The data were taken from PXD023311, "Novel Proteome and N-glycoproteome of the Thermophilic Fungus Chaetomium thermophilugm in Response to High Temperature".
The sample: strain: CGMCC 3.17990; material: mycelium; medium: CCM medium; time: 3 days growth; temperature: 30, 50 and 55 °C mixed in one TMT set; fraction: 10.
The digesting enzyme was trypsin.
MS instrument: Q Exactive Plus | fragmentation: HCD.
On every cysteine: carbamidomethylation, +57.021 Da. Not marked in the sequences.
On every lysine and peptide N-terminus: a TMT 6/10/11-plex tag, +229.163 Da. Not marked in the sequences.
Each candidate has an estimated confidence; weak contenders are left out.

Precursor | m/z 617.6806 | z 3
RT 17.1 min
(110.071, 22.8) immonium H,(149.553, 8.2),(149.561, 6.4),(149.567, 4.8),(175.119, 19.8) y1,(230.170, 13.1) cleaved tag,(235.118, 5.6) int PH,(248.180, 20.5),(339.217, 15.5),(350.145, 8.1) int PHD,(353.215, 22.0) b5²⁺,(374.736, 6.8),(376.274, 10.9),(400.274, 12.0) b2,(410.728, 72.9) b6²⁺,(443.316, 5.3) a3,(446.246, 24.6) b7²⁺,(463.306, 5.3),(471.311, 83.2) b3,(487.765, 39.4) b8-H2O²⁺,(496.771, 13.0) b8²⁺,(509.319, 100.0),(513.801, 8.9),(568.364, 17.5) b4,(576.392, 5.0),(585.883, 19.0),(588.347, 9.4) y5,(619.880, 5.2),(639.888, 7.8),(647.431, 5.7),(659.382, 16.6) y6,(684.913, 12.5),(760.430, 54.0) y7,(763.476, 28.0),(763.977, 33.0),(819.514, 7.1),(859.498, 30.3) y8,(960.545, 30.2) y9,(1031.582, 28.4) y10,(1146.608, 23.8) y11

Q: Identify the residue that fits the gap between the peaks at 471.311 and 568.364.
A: The residue matching the gap of 97.053 is proline (P), residue mass 97.053.

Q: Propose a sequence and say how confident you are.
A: GLAPHDATVTASNLVR (confidence 0.99)

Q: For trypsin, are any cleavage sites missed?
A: There are none.